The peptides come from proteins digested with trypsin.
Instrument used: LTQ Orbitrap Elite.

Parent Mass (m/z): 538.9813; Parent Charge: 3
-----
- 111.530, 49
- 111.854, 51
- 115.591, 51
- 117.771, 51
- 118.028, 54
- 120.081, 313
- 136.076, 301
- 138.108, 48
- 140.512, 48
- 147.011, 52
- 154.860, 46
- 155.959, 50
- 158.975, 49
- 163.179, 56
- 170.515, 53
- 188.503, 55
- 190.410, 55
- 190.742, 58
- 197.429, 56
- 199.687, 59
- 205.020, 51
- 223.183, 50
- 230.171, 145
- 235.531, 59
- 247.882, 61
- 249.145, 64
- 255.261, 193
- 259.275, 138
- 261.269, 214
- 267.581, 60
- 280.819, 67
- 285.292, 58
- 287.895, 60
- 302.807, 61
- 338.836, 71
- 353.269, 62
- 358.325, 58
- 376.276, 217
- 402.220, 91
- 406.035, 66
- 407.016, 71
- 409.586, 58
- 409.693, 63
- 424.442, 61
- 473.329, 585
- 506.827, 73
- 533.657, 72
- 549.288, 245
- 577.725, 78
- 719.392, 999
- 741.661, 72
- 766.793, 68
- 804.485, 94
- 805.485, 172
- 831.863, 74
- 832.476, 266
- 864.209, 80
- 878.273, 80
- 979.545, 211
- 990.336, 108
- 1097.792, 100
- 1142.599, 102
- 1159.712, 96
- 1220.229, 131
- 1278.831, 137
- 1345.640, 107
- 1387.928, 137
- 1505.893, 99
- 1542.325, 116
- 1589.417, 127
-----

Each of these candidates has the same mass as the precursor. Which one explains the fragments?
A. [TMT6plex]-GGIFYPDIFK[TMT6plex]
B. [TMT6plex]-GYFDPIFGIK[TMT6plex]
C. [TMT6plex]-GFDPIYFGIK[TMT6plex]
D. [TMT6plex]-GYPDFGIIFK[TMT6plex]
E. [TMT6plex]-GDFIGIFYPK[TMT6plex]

It is E, [TMT6plex]-GDFIGIFYPK[TMT6plex]. The b and y ions that match come to 1 for A, 1 for B, 2 for C, 1 for D and 8 for E.

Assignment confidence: 0.99
Peak identities:
| m/z | ion |
|---|---|
| 376.276 | y1 |
| 473.329 | y2 |
| 402.220 | b2 |
| 549.288 | b3 |
| 719.392 | b5 |
| 832.476 | b6 |
| 979.545 | b7 |
| 1142.599 | b8 |
| 804.485 | a6 |
| 120.081 | Imm-F |
| 136.076 | Imm-Y |
| 230.171 | cleaved tag |